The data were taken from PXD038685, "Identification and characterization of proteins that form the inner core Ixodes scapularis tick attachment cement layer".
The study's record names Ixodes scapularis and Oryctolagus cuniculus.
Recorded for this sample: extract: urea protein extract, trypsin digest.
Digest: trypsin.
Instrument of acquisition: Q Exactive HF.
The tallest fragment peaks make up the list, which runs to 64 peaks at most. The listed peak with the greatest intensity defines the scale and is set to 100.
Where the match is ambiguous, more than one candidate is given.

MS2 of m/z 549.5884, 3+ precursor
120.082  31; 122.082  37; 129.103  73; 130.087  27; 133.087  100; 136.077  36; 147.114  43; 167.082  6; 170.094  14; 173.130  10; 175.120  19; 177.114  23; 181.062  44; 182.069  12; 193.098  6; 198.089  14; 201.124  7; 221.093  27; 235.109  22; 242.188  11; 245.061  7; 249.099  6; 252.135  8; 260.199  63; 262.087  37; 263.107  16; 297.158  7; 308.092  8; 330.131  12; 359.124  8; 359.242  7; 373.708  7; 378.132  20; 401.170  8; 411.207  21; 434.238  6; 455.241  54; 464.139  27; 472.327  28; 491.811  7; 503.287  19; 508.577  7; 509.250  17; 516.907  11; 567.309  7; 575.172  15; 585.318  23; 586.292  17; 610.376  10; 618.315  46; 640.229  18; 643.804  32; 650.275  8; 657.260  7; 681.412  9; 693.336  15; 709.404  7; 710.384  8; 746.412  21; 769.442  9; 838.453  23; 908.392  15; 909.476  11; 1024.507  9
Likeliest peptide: NM[+15.9949]VDFDYKDNEIK - very high
PTMs: oxidation on M2; Elemental formula: C71H107N17O26S; Monoisotopic mass: 1645.7294 Da; Explained intensity: 47%; Backbone bonds with an ion: 10 of 12; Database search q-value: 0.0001; Organism: Ixodes scapularis; Neutral mass: 1645.743 Da
Peak identities: y1 147.114 | y2 260.199 | y4 503.287 | y5 618.315 | y6 746.412 | y6^2+ 373.708 | y7 909.476 | y7^2+ 455.241 | y8 1024.507 | y9^2+ 586.292 | y10^2+ 643.804 | y11^2+ 693.336 | b2 262.087 | y1-18 129.103 | y1-17 130.087 | y2-18 242.188 | b2-64 198.089 | b2-17 245.061 | b3-64 297.158 | internal DNE 359.124 | internal DFD 378.132 | F immonium 120.082 | Y immonium 136.077